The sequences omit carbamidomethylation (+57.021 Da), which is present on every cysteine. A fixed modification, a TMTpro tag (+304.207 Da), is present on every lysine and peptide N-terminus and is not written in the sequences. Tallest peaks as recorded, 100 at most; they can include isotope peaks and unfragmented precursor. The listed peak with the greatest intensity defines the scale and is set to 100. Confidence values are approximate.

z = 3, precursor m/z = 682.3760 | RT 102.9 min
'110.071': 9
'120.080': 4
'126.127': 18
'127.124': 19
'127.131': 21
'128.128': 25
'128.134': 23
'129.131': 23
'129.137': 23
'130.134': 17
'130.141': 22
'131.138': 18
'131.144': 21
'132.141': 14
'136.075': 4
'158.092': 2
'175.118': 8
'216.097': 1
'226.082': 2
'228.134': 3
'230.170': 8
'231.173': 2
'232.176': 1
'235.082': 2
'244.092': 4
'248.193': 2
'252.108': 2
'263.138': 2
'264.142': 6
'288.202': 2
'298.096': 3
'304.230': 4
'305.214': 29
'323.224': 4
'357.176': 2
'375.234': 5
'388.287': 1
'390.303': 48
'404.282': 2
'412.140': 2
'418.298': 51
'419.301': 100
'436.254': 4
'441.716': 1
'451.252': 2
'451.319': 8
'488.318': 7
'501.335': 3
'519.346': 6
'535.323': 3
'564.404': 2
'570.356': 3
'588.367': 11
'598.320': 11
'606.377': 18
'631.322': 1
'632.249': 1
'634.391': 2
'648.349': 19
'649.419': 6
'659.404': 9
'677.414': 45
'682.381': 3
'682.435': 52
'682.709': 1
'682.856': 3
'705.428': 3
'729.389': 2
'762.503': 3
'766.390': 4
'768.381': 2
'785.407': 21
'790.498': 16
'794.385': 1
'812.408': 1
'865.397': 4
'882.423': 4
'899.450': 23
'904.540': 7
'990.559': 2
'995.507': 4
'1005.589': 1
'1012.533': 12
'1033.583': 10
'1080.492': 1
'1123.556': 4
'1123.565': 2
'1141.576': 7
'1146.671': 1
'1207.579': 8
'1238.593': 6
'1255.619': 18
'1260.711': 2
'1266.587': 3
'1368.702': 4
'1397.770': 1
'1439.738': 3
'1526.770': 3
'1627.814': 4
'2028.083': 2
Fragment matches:
m/z 175.12: y1 +R
m/z 288.20: y2 +L
m/z 375.23: y3 +S
m/z 488.32: y4 +L
m/z 648.35: y5 +C
m/z 785.41: y6 +H
m/z 899.45: y7 +N
m/z 1012.53: y8 +L
m/z 1141.58: y9 +E
m/z 1255.62: y10 +N
m/z 1368.70: y11 +I
m/z 1439.74: y12 +A
m/z 1526.77: y13 +S
m/z 1627.81: y14 +T
m/z 418.30: b1 +L
m/z 519.35: b2 +T
m/z 606.38: b3 +S
m/z 677.41: b4 +A
m/z 790.50: b5 +I
m/z 904.54: b6 +N
m/z 1033.58: b7 +E
m/z 1146.67: b8 +L
m/z 1260.71: b9 +N
m/z 1397.77: b10 +H
m/z 158.09: y1-17
m/z 631.32: y5-17
m/z 768.38: y6-17
m/z 882.42: y7-17
m/z 441.72: y7-17^2+
m/z 995.51: y8-17
m/z 1123.57: y9-18
m/z 1238.59: y10-17
m/z 501.34: b2-18
m/z 588.37: b3-18
m/z 659.40: b4-18
m/z 390.30: a1
m/z 649.42: a4
m/z 762.50: a5
m/z 1005.59: a7
m/z 216.10: internal NE-28
m/z 226.08: internal NE-18
m/z 228.13: internal IN
m/z 244.09: internal NE
m/z 252.11: internal NH
m/z 298.10: internal HC
m/z 357.18: internal INE
m/z 412.14: internal NHC
m/z 110.07: imm H
m/z 305.21: cleaved tag
m/z 126.13: reporter ion
m/z 127.12: reporter ion
m/z 127.13: reporter ion
m/z 128.13: reporter ion
m/z 128.13: reporter ion
m/z 129.13: reporter ion
m/z 129.14: reporter ion
m/z 130.13: reporter ion
m/z 130.14: reporter ion
m/z 131.14: reporter ion
m/z 131.14: reporter ion
m/z 132.14: reporter ion
Proposed peptides:
1. LTSAINELNHCLSLR [0.99]
Chemical formula: C81[13C]7H150N24[15N]2O27S
Error: +0.1 ppm
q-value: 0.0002
Protein's organism: Mus musculus
Observed mass: 2044.106 Da
Order taken from the database: none

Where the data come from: The sample is from Mus musculus. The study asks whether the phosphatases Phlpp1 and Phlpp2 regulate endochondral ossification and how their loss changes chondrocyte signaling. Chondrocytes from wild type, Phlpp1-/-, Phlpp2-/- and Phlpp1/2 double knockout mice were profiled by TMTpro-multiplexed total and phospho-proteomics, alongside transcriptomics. Experimental condition: material: chondrocytes; extract: total protein (unenriched); fraction: 01. Protein cleavage by trypsin. Instrument: Orbitrap Fusion Lumos.